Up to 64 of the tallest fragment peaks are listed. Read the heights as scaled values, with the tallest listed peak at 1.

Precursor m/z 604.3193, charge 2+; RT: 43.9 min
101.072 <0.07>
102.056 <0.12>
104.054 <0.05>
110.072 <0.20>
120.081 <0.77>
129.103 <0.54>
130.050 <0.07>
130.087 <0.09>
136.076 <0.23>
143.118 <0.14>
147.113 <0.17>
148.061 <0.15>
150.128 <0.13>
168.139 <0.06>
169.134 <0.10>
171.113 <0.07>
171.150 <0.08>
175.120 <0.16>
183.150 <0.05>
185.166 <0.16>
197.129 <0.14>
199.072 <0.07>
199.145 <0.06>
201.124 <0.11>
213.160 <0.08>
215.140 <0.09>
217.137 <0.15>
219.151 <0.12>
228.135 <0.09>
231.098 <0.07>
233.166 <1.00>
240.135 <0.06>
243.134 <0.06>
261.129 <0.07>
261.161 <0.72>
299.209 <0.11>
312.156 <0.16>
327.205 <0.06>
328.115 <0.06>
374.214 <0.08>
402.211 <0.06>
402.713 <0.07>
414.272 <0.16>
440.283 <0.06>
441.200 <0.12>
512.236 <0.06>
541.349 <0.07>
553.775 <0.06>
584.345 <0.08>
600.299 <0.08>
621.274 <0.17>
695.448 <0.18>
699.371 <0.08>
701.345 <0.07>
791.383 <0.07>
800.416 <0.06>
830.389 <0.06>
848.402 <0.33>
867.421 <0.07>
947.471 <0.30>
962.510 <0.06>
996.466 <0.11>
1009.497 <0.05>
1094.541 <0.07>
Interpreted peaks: {"y1": 148.06, "y5": 621.27, "y7": 791.38, "y8": 848.40, "y9": 947.47, "y10": 1094.54, "b2": 261.16, "y1-H2O": 130.05, "y2-H2O": 231.10, "y8-H2O": 830.39, "a2": 233.17, "internal GI-CO": 143.12, "internal GI": 171.11, "internal GGI": 228.14, "internal GIK": 299.21, "internal VGGI": 327.21, "Imm-E": 102.06, "Imm-F": 120.08}
Proposed peptides:
1. IFVGGIKEDTE: 0.50
2. LFVGGIKEDTE: 0.50
I/L variants: identical fragment masses.

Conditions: Species sampled: Homo sapiens. The sample: strain: SK-MEL-103; material: cells; treatment: bait: FLAG-S-NRAS Q61R; extract: tandem affinity purification (anti-FLAG then S-protein). Enzymatic digestion was performed using trypsin. The peptide ions were fragmented by HCD; the mass spectrometer was Q Exactive.